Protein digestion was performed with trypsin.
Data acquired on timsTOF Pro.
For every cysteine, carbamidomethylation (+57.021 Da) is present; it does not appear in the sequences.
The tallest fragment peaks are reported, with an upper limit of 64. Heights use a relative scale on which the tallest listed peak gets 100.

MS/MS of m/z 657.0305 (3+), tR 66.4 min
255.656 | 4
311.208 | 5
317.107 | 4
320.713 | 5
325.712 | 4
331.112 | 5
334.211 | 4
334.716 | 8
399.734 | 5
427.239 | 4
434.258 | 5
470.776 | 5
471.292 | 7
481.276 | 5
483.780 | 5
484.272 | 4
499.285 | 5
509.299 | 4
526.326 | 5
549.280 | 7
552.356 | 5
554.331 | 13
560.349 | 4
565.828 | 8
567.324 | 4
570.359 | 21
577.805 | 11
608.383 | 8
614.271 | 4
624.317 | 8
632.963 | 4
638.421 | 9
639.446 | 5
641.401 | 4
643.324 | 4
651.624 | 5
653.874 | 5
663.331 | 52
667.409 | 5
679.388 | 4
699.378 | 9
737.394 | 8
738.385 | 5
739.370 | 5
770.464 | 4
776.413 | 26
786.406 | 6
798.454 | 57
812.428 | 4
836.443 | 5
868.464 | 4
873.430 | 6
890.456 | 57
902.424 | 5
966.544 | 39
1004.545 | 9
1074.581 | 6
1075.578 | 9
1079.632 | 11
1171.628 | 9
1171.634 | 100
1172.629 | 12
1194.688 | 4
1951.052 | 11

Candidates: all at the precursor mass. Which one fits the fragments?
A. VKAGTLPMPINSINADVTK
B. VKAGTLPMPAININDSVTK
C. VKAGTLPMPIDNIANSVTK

VKAGTLPMPAININDSVTK, listed as B. Matched b and y ions per candidate: 7 for A, 16 for B and 8 for C.

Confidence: 99%
What each peak is:
317.107: int. NDS
334.211: b7(2+)
399.734: b8(2+)
434.258: y4
483.780: b10(2+)
549.280: y5
552.356: b6-18
570.359: b6
577.805: y11-17(2+)
624.317: int. PMPAIN
643.324: y12-17(2+)
653.874: b13(2+)
663.331: y6
667.409: b7
770.464: a8
776.413: y7
798.454: b8
873.430: y8-17
890.456: y8
966.544: b10
1074.581: y10
1079.632: b11
1171.634: y11
1172.629: y11 M+1